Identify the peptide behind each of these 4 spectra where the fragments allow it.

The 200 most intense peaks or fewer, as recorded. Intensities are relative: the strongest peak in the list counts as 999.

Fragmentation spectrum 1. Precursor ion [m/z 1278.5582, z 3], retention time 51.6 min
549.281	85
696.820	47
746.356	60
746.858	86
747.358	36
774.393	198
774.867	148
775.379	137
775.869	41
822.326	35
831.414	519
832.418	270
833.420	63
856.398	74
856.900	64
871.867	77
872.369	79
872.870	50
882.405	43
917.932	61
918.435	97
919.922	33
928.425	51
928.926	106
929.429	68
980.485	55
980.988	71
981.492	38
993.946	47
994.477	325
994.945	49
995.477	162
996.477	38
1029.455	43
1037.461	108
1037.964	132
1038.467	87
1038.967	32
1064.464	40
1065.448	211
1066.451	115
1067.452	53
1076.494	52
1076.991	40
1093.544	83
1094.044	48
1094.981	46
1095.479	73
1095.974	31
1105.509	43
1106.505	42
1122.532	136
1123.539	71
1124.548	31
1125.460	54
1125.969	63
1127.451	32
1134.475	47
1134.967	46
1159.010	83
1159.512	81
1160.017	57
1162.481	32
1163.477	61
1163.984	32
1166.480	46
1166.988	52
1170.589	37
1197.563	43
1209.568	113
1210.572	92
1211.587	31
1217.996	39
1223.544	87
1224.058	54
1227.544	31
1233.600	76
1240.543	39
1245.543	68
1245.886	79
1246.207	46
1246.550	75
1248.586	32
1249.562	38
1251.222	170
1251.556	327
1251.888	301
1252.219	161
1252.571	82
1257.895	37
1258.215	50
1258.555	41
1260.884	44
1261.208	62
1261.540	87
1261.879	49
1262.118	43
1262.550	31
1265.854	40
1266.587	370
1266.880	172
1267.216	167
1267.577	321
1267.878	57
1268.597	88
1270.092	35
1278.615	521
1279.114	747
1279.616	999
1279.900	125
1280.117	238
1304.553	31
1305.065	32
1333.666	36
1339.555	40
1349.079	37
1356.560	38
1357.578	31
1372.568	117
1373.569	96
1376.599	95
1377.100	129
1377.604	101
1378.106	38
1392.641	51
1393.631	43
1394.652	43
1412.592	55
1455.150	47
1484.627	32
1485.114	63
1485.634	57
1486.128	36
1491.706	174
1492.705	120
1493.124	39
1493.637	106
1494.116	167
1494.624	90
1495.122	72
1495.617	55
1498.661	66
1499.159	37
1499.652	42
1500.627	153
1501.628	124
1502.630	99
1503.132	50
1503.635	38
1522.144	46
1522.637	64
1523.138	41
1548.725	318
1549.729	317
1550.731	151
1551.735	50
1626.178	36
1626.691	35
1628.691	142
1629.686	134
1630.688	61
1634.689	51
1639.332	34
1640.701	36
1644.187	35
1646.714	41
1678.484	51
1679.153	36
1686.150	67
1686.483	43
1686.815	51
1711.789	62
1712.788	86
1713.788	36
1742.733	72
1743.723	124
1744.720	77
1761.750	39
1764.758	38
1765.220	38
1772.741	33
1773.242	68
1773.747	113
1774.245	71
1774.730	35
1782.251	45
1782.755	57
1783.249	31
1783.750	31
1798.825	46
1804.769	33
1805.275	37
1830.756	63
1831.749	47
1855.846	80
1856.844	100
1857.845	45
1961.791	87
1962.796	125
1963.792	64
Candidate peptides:
1. QPSGGQM[+15.9949]HSGVGSYQQN[+0.9840]SMGSYGPQGSQYGPQGGYPR (55%)
2. QPSGGQM[+15.9949]HSGVGSYQQ[+0.9840]NSMGSYGPQGSQYGPQGGYPR (15%)
3. QPSGGQM[+15.9949]HSGVGSYQ[+0.9840]QNSMGSYGPQGSQYGPQGGYPR (10%)
4. other (20%)
Peaks accounted for (best match): 549.28 = y5, 746.36 = y14^2, 746.86 = y14^2+i, 747.36 = y14^2+2i, 774.39 = y7, 774.87 = y15^2, 822.33 = b8-NH3, 831.41 = y8, 832.42 = y8+i, 833.42 = y8+2i, 856.40 = y16^2, 856.90 = y16^2+i, 871.87 = b17-H2O^2, 872.37 = b17-H2O^2+i, 872.87 = b17-H2O^2+2i, 928.43 = y18^2, 928.93 = y18^2+i, 929.43 = y18^2+2i, 993.95 = y19^2, 994.48 = y9, 995.48 = y9+i, 996.48 = y9+2i, 1037.46 = y20^2, 1037.96 = y20^2+i, 1038.47 = y20^2+2i, 1038.97 = y20^2+3i, 1064.46 = b11-H2O, 1065.45 = b11-NH3, 1066.45 = b11-NH3+i, 1067.45 = b11-NH3+2i, 1094.98 = y21^2, 1095.48 = y21^2+i, 1095.97 = y21^2+2i, 1105.51 = y10-NH3, 1106.51 = y10-NH3+i, 1122.53 = y10, 1123.54 = y10+i, 1124.55 = y10+2i, 1159.01 = y22^2, 1159.51 = y22^2+i, 1160.02 = y22^2+2i, 1209.57 = y11, 1210.57 = y11+i, 1248.59 = y12-H2O, 1249.56 = y12-NH3, 1266.59 = y12, 1356.56 = b27^2, 1372.57 = b14-NH3, 1373.57 = b14-NH3+i, 1376.60 = y26^2, 1377.10 = y26^2+i, 1377.60 = y26^2+2i, 1378.11 = y26^2+3i, 1394.65 = y13, 1491.71 = y14, 1492.71 = y14+i, 1493.12 = b29-H2O^2, 1493.64 = b29-H2O^2+i, 1500.63 = b15-NH3, 1501.63 = b15-NH3+i, 1502.63 = b15-NH3+2i, 1503.64 = b15-NH3+3i, 1548.73 = y15, 1549.73 = y15+i, 1550.73 = y15+2i, 1551.74 = y15+3i, 1628.69 = b16-NH3, 1629.69 = b16-NH3+i, 1630.69 = b16-NH3+2i, 1634.69 = b32-NH3^2, 1711.79 = y16, 1712.79 = y16+i, 1713.79 = y16+2i, 1742.73 = b17-H2O, 1743.72 = b17-NH3, 1744.72 = b17-NH3+i, 1772.74 = b35-H2O^2, 1773.24 = b35-H2O^2+i, 1773.75 = b35-H2O^2+2i, 1774.25 = b35-H2O^2+3i, 1798.83 = y17, 1804.77 = y35^2, 1805.28 = y35^2+i, 1830.76 = b18-NH3, 1831.75 = b18-NH3+i, 1855.85 = y18, 1856.84 = y18+i, 1857.85 = y18+2i, 1961.79 = b19-NH3, 1962.80 = b19-NH3+i, 1963.79 = b19-NH3+2i

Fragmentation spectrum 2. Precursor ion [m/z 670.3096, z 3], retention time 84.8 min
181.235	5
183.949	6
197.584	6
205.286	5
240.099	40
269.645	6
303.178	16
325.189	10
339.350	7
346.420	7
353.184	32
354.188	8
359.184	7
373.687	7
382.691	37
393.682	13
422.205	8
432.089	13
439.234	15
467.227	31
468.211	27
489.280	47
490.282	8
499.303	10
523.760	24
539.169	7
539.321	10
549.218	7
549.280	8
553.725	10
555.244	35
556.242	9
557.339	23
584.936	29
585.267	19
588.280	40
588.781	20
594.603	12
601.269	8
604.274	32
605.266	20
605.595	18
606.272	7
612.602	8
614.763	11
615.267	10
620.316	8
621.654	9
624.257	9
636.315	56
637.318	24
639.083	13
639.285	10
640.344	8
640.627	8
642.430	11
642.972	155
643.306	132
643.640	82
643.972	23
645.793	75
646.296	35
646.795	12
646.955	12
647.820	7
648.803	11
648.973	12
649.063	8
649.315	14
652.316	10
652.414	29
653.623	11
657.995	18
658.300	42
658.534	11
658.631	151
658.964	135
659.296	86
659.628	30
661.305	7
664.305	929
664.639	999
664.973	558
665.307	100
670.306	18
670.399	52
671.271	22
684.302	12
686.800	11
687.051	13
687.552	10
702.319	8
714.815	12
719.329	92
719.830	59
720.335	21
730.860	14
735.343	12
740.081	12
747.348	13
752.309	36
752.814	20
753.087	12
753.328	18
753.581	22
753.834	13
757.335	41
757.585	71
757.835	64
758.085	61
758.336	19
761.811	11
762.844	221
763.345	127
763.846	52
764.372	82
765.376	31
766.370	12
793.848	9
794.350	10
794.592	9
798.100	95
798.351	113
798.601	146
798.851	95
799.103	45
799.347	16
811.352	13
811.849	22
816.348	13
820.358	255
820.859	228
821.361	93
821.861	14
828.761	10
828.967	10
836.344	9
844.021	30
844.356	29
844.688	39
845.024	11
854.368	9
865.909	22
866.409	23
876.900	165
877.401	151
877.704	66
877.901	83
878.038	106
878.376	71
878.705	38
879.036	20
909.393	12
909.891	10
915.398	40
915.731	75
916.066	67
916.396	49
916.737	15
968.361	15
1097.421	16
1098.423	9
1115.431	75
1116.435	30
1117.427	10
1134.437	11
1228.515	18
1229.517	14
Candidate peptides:
1. QQLDSFDEFIQM[+15.9949]SVQR with a sodium ion in place of a proton (+21.982 Da); the site is not settled (90%)
Peaks accounted for: 240.10 = b2-NH3, 303.18 = y2, 353.18 = b3-NH3, 354.19 = b3-NH3+i, 373.69 = y6-H2O^2, 382.69 = y6^2, 439.23 = y7^2, 467.23 = b4-H2O, 468.21 = b4-NH3, 489.28 = y4, 490.28 = y4+i, 555.24 = b5-NH3, 556.24 = b5-NH3+i, 584.94 = y14^3, 585.27 = y14^3+i, 588.28 = y9^2, 588.78 = y9^2+i, 636.32 = y5, 637.32 = y5+i, 645.79 = y10^2, 646.30 = y10^2+i, 646.80 = y10^2+2i, 648.97 = p-CH4SO^3, 664.31 = p-H2O^3, 664.64 = p-H2O^3+i, 664.97 = p-H2O^3+2i, 665.31 = p-H2O^3+3i, 670.31 = p^3, 747.35 = y6-NH3, 762.84 = y12^2, 763.35 = y12^2+i, 763.85 = y12^2+2i, 764.37 = y6, 765.38 = y6+i, 811.35 = y13-H2O^2, 811.85 = y13-NH3^2, 816.35 = b7-H2O, 820.36 = y13^2, 820.86 = y13^2+i, 821.36 = y13^2+2i, 821.86 = y13^2+3i, 876.90 = y14^2, 877.40 = y14^2+i, 877.90 = y14^2+2i, 968.36 = b8-NH3, 1115.43 = b9-NH3, 1116.44 = b9-NH3+i, 1228.52 = b10-NH3, 1229.52 = b10-NH3+i

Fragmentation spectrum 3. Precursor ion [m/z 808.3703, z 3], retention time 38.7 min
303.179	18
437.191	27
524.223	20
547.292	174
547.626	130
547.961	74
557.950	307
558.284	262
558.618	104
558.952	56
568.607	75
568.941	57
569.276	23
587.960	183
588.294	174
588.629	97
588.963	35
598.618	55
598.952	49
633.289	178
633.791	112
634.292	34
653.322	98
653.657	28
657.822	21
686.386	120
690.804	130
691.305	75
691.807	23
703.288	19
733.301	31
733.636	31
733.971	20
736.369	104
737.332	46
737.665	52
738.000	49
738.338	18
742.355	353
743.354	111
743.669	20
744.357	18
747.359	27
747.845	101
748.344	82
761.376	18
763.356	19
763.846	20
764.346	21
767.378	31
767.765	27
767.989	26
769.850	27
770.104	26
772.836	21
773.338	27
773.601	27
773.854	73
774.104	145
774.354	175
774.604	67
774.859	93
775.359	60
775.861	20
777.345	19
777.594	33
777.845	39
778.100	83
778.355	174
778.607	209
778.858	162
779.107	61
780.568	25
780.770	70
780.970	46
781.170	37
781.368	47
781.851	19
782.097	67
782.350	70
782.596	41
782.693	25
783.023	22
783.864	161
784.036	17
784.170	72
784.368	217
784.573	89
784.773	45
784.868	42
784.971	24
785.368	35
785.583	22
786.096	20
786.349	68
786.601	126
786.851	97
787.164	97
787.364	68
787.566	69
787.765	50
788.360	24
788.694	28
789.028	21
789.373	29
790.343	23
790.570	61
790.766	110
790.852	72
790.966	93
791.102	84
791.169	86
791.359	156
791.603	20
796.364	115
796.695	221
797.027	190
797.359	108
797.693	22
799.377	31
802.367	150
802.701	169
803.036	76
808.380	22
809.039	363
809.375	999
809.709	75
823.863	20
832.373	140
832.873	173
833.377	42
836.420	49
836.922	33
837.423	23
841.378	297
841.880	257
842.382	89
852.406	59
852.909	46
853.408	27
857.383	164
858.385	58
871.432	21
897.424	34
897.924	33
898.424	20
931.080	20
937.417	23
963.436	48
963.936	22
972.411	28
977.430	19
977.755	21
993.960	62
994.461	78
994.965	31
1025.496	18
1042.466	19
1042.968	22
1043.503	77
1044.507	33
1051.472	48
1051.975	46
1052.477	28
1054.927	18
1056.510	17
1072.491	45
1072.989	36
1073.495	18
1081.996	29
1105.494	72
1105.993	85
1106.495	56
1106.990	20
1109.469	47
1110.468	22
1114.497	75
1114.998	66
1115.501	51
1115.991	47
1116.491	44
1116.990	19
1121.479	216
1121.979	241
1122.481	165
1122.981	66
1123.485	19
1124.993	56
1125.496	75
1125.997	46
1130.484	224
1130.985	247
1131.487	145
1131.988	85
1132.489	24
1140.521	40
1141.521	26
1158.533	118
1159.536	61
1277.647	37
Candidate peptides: none found

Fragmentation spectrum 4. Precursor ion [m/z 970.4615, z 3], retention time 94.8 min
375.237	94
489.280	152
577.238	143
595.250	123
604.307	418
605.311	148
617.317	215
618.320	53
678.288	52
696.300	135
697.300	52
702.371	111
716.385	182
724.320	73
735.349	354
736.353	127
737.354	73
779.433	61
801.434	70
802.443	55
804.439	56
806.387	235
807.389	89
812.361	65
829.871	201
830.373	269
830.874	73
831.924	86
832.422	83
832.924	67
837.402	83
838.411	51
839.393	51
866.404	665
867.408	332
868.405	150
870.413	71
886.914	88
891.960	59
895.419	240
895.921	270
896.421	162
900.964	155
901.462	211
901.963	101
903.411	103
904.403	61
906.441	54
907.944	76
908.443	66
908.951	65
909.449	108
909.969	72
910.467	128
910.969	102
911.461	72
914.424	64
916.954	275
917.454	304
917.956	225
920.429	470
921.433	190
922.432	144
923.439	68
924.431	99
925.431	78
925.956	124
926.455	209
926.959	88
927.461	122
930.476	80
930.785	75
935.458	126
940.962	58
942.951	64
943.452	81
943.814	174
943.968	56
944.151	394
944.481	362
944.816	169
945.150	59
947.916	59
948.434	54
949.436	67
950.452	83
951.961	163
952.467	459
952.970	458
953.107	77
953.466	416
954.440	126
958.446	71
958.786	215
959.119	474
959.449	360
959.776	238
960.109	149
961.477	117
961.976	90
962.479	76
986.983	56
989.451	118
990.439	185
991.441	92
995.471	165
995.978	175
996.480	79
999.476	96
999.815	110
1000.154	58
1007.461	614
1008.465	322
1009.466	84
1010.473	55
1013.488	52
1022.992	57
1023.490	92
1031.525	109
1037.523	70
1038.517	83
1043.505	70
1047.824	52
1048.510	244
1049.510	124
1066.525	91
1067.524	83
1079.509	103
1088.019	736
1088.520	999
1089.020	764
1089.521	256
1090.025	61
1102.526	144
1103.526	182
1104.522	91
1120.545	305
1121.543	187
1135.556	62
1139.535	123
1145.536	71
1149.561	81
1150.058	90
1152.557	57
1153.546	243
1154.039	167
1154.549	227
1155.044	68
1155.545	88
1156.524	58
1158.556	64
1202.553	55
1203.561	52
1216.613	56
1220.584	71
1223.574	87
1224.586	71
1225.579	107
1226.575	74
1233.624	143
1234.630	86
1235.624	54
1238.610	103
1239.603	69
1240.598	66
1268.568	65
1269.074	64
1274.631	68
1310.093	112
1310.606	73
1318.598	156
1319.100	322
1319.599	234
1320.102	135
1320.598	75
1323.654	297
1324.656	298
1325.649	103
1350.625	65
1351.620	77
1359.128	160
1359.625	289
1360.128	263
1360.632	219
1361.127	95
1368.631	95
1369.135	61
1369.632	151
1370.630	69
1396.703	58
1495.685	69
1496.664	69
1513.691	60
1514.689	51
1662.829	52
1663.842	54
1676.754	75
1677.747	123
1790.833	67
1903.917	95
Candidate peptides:
1. GHADS[+27.9949]VTGLSLSSEGSYLLSNAMDNTVR (30%)
2. other (70%)
Peaks accounted for: 375.24 = y3, 489.28 = y4, 577.24 = b6-H2O, 595.25 = b6, 604.31 = y5, 605.31 = y5+i, 617.32 = y11^2, 678.29 = b7-H2O, 696.30 = b7, 697.30 = b7+i, 735.35 = y6, 736.35 = y6+i, 737.35 = y6+2i, 806.39 = y7, 807.39 = y7+i, 829.87 = b17-H2O^2, 830.37 = b17-H2O^2+i, 830.87 = b17-H2O^2+2i, 838.41 = a9, 866.40 = b9, 867.41 = b9+i, 868.41 = b9+2i, 895.42 = b18^2, 895.92 = b18^2+i, 896.42 = b18^2+2i, 903.41 = y8-NH3, 920.43 = y8, 921.43 = y8+i, 922.43 = y8+2i, 923.44 = y8+3i, 942.95 = b19-H2O^2, 943.45 = b19-H2O^2+i, 951.96 = b19^2, 989.45 = y9-H2O, 990.44 = y9-NH3, 991.44 = y9-NH3+i, 995.47 = b20^2, 995.98 = b20^2+i, 996.48 = b20^2+2i, 1007.46 = y9, 1008.47 = y9+i, 1009.47 = y9+2i, 1010.47 = y9+3i, 1013.49 = y19-H2O^2, 1048.51 = b11-H2O, 1049.51 = b11-H2O+i, 1066.53 = b11, 1067.52 = b11+i, 1079.51 = b22-NH3^2, 1088.02 = b22^2, 1088.52 = b22^2+i, 1089.02 = b22^2+2i, 1089.52 = b22^2+3i, 1102.53 = y10-H2O, 1103.53 = y10-NH3, 1104.52 = y10-NH3+i, 1120.55 = y10, 1121.54 = y10+i, 1149.56 = y22-NH3^2, 1150.06 = y22-NH3^2+i, 1153.55 = b12, 1154.55 = b12+i, 1155.55 = b12+2i, 1216.61 = y11-NH3, 1233.62 = y11, 1234.63 = y11+i, 1235.62 = y11+2i, 1310.09 = b26-NH3^2, 1318.60 = b26^2, 1319.10 = b26^2+i, 1319.60 = b26^2+2i, 1320.10 = b26^2+3i, 1351.62 = b14-H2O, 1359.13 = b27-H2O^2, 1359.63 = b27-H2O^2+i, 1360.13 = b27-H2O^2+2i, 1360.63 = b27-H2O^2+3i, 1369.63 = b14, 1370.63 = b14+i, 1396.70 = y12, 1495.69 = b16-H2O, 1513.69 = b16, 1514.69 = b16+i, 1676.75 = b17, 1677.75 = b17+i

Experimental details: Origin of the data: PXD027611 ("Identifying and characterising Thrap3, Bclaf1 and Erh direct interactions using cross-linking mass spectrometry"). The biological material was derived from Mus musculus. Endogenous BAF complex was immunoprecipitated with an anti-Arid1a antibody from mouse embryonic stem cell nuclear extracts and cross-linked on beads with the MS-cleavable cross-linker DSSO to map protein interaction surfaces. Several independent cross-linking experiments were analysed, revealing cross-links among co-purifying Thrap3, Bclaf1 and Erh. Sample details: strain: mouse embryonic stem cells; material: nuclear extract; treatment: DSSO cross-linking; extract: anti-ARID1A immunoprecipitation, high-pH reversed-phase fractionated. Digested with trypsin. The mass spectrometer used was Orbitrap Fusion Lumos, with CID as the fragmentation method.